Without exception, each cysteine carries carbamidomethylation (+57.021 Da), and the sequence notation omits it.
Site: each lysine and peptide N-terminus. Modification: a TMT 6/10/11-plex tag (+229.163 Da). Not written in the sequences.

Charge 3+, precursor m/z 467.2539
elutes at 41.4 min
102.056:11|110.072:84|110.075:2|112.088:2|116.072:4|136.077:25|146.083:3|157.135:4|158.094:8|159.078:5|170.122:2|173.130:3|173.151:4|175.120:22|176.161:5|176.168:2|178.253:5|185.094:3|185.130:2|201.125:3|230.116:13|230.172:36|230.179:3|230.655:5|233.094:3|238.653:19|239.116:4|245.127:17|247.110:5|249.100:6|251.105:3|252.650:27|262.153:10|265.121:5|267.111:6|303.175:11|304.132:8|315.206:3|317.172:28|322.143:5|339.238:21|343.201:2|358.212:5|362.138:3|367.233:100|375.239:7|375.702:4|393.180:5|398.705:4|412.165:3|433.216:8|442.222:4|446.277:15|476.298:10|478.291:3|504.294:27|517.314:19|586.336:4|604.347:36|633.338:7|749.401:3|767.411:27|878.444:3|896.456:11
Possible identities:
1) HHEYSAAISR | 0.99
Modified residues: only the fixed ones | Chemical formula: C58[13C]4H95N18[15N]O18 | Error: +13.7 ppm | Matched intensity: 87% | Bonds covered: 9 of 9 | Source protein: Nuclease SbcCD subunit C (Dhaf_0760, B8FW38) | Neutral mass: 1398.740 Da | Order not shown by the fragments: none
Explained peaks: 102.06 is Imm-E, 110.07 is Imm-H, 112.09 is Imm-R-NH3, 136.08 is Imm-Y, 157.14 is AI-CO internal, 158.09 is y1-NH3, 159.08 is SA internal, 173.13 is IS-CO internal, 175.12 is y1, 185.13 is AI internal, 201.13 is IS internal, 230.12 is SAA internal, 230.17 is cleaved tag, 233.09 is YS-H2O internal, 239.12 is HE-CO internal, 245.13 is y2-NH3, 249.10 is HE-H2O internal, 251.11 is YS internal, 252.65 is b2++, 262.15 is y2, 267.11 is HE internal, 304.13 is YSA-H2O internal, 317.17 is b3++, 322.14 is YSA internal, 339.24 is a1, 343.20 is SAAI internal, 358.21 is y3-NH3, 367.23 is b1, 375.24 is y3, 393.18 is YSAA internal, 398.71 is b4++, 433.22 is b5-H2O++, 442.22 is b5++, 446.28 is y4, 476.30 is a2, 504.29 is b2, 517.31 is y5, 586.34 is y6-H2O, 604.35 is y6, 633.34 is b3, 749.40 is y7-H2O, 767.41 is y7, 878.44 is y8-H2O, 896.46 is y8

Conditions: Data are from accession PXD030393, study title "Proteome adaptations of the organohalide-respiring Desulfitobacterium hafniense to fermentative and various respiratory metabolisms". The sample was obtained from Desulfitobacterium hafniense DCB-2. Recorded for this sample: strain: DCB-2; material: cells; extract: OFF-Gel peptide fraction; fraction: 10. Protein cleavage by trypsin. For these measurements the instrument was Orbitrap Fusion Lumos and fragmentation was done by HCD.